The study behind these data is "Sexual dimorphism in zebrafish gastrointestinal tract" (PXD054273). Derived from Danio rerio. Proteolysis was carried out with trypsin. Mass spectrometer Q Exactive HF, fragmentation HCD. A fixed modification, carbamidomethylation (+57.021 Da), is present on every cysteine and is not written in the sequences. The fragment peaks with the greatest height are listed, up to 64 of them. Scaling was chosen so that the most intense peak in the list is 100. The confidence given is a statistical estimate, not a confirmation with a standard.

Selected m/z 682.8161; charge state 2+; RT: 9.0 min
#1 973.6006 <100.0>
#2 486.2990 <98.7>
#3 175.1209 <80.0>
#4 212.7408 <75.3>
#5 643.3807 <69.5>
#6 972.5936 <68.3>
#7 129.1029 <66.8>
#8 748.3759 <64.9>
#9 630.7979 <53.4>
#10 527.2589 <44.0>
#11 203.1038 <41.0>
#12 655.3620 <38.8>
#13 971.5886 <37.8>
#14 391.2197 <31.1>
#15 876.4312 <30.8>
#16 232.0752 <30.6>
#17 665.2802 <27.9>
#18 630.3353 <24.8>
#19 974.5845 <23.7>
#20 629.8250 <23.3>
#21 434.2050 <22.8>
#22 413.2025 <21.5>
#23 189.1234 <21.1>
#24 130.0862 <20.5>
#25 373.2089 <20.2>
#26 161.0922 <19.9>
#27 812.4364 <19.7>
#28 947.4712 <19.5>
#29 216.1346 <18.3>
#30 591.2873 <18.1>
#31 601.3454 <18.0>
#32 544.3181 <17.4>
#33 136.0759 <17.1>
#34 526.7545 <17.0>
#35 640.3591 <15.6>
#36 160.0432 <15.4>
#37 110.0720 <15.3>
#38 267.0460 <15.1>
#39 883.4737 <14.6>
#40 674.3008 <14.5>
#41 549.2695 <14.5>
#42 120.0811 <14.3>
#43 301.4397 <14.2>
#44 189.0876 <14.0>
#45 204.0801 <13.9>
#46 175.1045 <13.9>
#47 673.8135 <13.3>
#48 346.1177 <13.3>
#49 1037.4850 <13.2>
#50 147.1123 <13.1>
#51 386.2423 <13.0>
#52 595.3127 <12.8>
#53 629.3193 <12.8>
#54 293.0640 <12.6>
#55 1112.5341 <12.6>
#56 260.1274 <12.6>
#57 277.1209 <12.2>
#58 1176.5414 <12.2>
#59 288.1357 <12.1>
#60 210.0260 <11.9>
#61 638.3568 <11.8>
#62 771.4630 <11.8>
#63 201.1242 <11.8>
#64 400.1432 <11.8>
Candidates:
1. TSGGDAQGM(+15.99)NAAIR (fairly high, 90%)
Molecular formula: C52H89N19O22S; Intensity explained: 20%; Protein match: ATP-dependent 6-phosphofructokinase (pfkla, E7F9M6); Position in protein: 22-35; Species: Danio rerio; Cleavage: one end was not made by the enzyme
Fragment assignments: a2 at 161.0922, y1 at 175.1209, b2 at 189.0876, b5-H2O at 400.1432, y5 at 544.3181, prec-H2O++ at 673.8135, prec-NH3++ at 674.3008, y7 at 748.3759, y8-CH4SO at 812.4364, y8 at 876.4312, y9-CH4SO at 883.4737, y9 at 947.4712, y12 at 1176.5414